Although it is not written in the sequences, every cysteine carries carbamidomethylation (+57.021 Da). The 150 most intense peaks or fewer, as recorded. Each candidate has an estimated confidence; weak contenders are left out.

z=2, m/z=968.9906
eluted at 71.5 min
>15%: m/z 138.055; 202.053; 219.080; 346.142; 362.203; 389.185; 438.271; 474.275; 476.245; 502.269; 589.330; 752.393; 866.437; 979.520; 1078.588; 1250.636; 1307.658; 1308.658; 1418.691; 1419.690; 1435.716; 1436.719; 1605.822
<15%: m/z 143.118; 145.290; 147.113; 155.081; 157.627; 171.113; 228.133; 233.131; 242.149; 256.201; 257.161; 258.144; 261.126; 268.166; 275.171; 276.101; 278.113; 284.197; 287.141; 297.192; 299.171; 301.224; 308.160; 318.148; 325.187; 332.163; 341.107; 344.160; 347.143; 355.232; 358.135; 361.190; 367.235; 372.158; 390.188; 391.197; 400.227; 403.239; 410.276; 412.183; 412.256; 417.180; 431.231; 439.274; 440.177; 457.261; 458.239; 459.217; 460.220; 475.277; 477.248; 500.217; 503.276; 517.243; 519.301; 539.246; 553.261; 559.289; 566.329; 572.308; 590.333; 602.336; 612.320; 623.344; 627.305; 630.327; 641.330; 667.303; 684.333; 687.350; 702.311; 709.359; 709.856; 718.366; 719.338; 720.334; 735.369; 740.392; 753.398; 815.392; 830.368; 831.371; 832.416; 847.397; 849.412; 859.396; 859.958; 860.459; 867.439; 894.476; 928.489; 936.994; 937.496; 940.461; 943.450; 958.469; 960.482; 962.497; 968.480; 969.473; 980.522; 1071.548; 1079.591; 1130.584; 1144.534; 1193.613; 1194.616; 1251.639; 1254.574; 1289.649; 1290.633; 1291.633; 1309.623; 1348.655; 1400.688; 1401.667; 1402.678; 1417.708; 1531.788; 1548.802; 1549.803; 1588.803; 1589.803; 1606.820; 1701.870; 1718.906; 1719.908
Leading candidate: AM[+15.9949]LGIQGGDVLNYINSQK
Assignment confidence: almost certain
Monoisotopic mass: 1935.9724 Da
Explained intensity: 79%
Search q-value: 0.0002
From protein: Probable periplasmic serine endoprotease DegP-like (htrA, D8DWJ3)
Species: Segatella baroniae
Order not shown by the fragments: A1-M2
Peaks accounted for: 143.118 LG-CO internal, 147.113 y1+, 155.081 b2-CH4SO+, 171.113 LG internal, 219.080 b2+, 228.133 LN internal, 233.131 M[+15.9949]L-CO internal, 242.149 IQ internal, 257.161 y2-H2O+, 258.144 y2-NH3+, 261.126 M[+15.9949]L internal, 268.166 b3-CH4SO+, 275.171 y2+, 278.113 NY internal, 284.197 LGI internal, 299.171 GIQ internal, 318.148 M[+15.9949]LG internal, 325.187 b4-CH4SO+, 332.163 b3+, 358.135 QGGD internal, 361.190 a4+, 362.203 y3+, 389.185 b4+, 390.188 b4+ M+1, 391.197 LNY internal, 412.256 LGIQ internal, 431.231 M[+15.9949]LGI internal, 438.271 b5-CH4SO+, 439.274 b5-CH4SO+ M+1, 458.239 y4-H2O+, 459.217 y4-NH3+, 460.220 y4-NH3+ M+1, 474.275 a5+, 475.277 a5+ M+1, 476.245 y4+, 477.248 y4+ M+1, 502.269 b5+, 503.276 b5+ M+1, 566.329 b6-CH4SO+, 572.308 y5-NH3+, 589.330 y5+, 590.333 y5+ M+1, 602.336 a6+, 612.320 b6-H2O+, 630.327 b6+, 687.350 b7+, 709.359 y13-H2O++, 709.856 y13-H2O++ M+1, 718.366 y13++, 735.369 y6-NH3+, 752.393 y6+, 753.398 y6+ M+1, 849.412 y7-NH3+, 859.396 b9+, 859.958 y16++, 860.459 y16++ M+1, 866.437 y7+, 867.439 y7+ M+1, 936.994 parent-CH4SO++, 937.496 parent-CH4SO++ M+1, 940.461 b10-H2O+, 958.469 b10+, 960.482 parent-NH3++, 962.497 y8-NH3+, 979.520 y8+, 980.522 y8+ M+1, 1071.548 b11+, 1078.588 y9+, 1079.591 y9+ M+1, 1193.613 y10+, 1194.616 y10+ M+1, 1250.636 y11+, 1251.639 y11+ M+1, 1289.649 y12-H2O+, 1290.633 y12-NH3+, 1291.633 y12-NH3+ M+1, 1307.658 y12+, 1308.658 y12+ M+1, 1348.655 b13+, 1417.708 y13-H2O+, 1418.691 y13-NH3+, 1419.690 y13-NH3+ M+1, 1435.716 y13+, 1436.719 y13+ M+1, 1548.802 y14+, 1549.803 y14+ M+1, 1588.803 y15-NH3+, 1589.803 y15-NH3+ M+1, 1605.822 y15+, 1606.820 y15+ M+1, 1701.870 y16-NH3+, 1718.906 y16+, 1719.908 y16+ M+1

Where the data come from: Taxon: Segatella baroniae B14. Proteins were digested with trypsin. Instrument and fragmentation method: Q Exactive HF, HCD.